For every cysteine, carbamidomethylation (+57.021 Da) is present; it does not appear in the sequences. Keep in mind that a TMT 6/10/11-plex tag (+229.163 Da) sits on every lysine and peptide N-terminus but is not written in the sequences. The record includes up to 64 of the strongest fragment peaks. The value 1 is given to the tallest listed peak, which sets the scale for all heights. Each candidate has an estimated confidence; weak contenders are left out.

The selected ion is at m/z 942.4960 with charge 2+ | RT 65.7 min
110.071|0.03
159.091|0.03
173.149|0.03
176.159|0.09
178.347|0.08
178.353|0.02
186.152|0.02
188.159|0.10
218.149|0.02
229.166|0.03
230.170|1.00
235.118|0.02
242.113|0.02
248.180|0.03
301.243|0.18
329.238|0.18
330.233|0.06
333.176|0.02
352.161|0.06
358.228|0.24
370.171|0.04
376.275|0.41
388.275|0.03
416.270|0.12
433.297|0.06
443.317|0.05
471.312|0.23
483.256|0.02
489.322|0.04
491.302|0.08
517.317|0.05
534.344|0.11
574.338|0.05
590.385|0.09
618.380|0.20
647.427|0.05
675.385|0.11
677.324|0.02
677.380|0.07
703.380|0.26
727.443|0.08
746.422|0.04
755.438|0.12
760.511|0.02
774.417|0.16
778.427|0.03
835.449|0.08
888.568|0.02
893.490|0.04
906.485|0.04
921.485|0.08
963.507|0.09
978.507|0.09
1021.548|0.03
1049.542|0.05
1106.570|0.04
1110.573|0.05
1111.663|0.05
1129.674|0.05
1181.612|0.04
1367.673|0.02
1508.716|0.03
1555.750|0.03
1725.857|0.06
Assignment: VSTGEAFGAGTWDK
P(correct): 0.99
Precursor mass error: -3.0 ppm
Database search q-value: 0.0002
Protein: Polyunsaturated fatty acid lipoxygenase ALOX15B (ALOX15B, O15296)
Observed mass: 1882.977 Da
Order taken from the database: none
Explained peaks:
110.071|0.03 <?>
159.091|0.03 <imm W>
173.149|0.03 <?>
176.159|0.09 <?>
178.347|0.08 <?>
178.353|0.02 <?>
186.152|0.02 <?>
188.159|0.10 <?>
218.149|0.02 <?>
229.166|0.03 <?>
230.170|1.00 <cleaved tag>
235.118|0.02 <?>
242.113|0.02 <?>
248.180|0.03 <?>
301.243|0.18 <a1>
329.238|0.18 <b1>
330.233|0.06 <?>
333.176|0.02 <?>
352.161|0.06 <?>
358.228|0.24 <?>
370.171|0.04 <?>
376.275|0.41 <y1>
388.275|0.03 <a2>
416.270|0.12 <b2>
433.297|0.06 <?>
443.317|0.05 <?>
471.312|0.23 <?>
483.256|0.02 <?>
489.322|0.04 <a3>
491.302|0.08 <y2>
517.317|0.05 <b3>
534.344|0.11 <?>
574.338|0.05 <b4>
590.385|0.09 <?>
618.380|0.20 <?>
647.427|0.05 <?>
675.385|0.11 <a5>
677.324|0.02 <?>
677.380|0.07 <y3>
703.380|0.26 <b5>
727.443|0.08 <?>
746.422|0.04 <a6>
755.438|0.12 <?>
760.511|0.02 <?>
774.417|0.16 <b6>
778.427|0.03 <y4>
835.449|0.08 <y5>
888.568|0.02 <?>
893.490|0.04 <a7>
906.485|0.04 <y6>
921.485|0.08 <b7>
963.507|0.09 <y7>
978.507|0.09 <b8>
1021.548|0.03 <a9>
1049.542|0.05 <b9>
1106.570|0.04 <b10>
1110.573|0.05 <y8>
1111.663|0.05 <?>
1129.674|0.05 <?>
1181.612|0.04 <y9>
1367.673|0.02 <y11>
1508.716|0.03 <b13>
1555.750|0.03 <y13>
1725.857|0.06 <?>

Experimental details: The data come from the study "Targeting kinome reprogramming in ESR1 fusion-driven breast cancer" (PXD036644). The study covers Homo sapiens and Mus musculus. Sample details: material: patient-derived xenograft tumor; clinical group: ER-positive breast cancer; fraction: 04. Proteins were cut into peptides with trypsin. MS2 spectra: HCD, acquired on LTQ Orbitrap.